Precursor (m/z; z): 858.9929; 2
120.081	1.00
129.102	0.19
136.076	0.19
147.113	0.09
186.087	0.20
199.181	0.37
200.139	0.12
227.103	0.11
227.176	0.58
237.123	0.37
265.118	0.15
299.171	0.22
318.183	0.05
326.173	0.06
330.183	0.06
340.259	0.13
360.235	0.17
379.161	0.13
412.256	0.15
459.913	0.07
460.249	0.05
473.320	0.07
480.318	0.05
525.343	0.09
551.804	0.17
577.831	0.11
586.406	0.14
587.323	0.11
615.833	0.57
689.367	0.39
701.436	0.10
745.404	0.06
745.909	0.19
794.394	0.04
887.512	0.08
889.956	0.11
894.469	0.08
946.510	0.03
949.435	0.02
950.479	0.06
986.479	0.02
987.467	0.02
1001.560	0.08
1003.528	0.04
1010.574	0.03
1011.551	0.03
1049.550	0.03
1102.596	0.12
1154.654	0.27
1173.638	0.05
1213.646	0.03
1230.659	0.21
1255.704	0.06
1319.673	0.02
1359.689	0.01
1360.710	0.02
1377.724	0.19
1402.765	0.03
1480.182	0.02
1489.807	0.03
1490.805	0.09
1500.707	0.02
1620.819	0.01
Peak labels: 120.081: F immonium; 129.102: y1-H2O; 147.113: y1; 199.181: a2; 227.176: b2; 318.183: internal IFG; 340.259: b3; 360.235: y3; 473.320: y4; 551.804: y9^2; 586.406: y5; 587.323: y10^2; 615.833: y11^2; 689.367: y12^2; 701.436: y6; 745.909: y13^2; 887.512: y7; 1001.560: y8; 1102.596: y9; 1173.638: y10; 1230.659: y11; 1360.710: y12-NH3; 1377.724: y12; 1490.805: y13
Interpretation: LLIFGATNWDLIGRK - 0.99
Elemental formula: C81H129N21O20 | Matched intensity: 62% | Bonds covered: 12 of 14 | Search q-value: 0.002 | Source protein: Protein RCC2 (Rcc2, Q8BK67) | Position in protein: 104-118 | Organism: Mus musculus | Precursor neutral mass: 1715.971 Da | Specificity: one end was not made by the enzyme

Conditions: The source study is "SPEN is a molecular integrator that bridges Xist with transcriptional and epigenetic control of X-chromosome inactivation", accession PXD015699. In terms of species, the sample is from Mus musculus. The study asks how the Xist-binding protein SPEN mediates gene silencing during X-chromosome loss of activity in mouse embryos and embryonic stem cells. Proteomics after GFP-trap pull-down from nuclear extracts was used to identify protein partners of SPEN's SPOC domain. Proteins were subjected to digestion with trypsin. The measurements used Q Exactive HF-X as the mass spectrometer and HCD for fragmentation.